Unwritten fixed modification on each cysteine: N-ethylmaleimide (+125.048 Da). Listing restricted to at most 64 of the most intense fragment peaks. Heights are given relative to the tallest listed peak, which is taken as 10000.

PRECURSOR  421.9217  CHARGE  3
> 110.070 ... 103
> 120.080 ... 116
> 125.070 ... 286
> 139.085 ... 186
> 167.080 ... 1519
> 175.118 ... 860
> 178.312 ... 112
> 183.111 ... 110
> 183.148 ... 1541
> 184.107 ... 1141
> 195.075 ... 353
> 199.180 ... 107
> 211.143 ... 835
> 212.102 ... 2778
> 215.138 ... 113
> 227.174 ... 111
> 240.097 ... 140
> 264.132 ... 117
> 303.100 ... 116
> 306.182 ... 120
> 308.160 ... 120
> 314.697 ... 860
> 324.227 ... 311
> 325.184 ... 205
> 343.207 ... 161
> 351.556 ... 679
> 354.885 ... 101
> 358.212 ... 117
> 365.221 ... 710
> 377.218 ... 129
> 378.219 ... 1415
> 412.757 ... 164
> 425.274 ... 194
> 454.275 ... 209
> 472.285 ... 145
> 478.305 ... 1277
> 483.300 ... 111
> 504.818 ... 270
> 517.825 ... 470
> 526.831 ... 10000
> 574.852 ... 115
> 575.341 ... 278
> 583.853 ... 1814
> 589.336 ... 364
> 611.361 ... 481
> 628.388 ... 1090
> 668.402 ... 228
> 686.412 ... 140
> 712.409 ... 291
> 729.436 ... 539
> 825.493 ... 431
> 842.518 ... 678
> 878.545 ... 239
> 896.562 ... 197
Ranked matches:
  PNPILTPSIRR (almost certain, 99%)
Modified residues: none; Chemical formula: C56H98N18O15; Calculated monoisotopic mass: 1262.7459 Da; Intensity explained: 81%; Bonds covered: 7 of 10; Precursor neutral mass: 1262.743 Da
Identified fragments:
y9++	526.831
b2	212.102
y10++	583.853
int(PI-CO)	183.148
y8++	478.305
a2	184.107
y5	628.388
y1	175.118
y5++	314.697
int(PI)	211.143
y6++	365.221
y9+++	351.556
y7	842.518
y6	729.436
y5-NH3	611.361
y9-H2O++	517.825
y7-NH3	825.493
b2-NH3	195.075
int(PIL)	324.227
y6-NH3	712.409
y10-NH3++	575.341
int(PSIR)	454.275
int(NPI)	325.184
int(PILT)	425.274
y7-H2O++	412.757
y5-NH3++	306.182
y10-H2O++	574.852
int(LT)	215.138
int(IL)	227.174
int(IL-CO)	199.180

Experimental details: Species in the dataset: Yarrowia lipolytica and Rhodotorula toruloides. Recorded for this sample: strain: IFO0880; material: cells; method: label-free data-dependent acquisition, Orbitrap Fusion Lumos. Proteolytic enzyme: trypsin. Frag. method: HCD.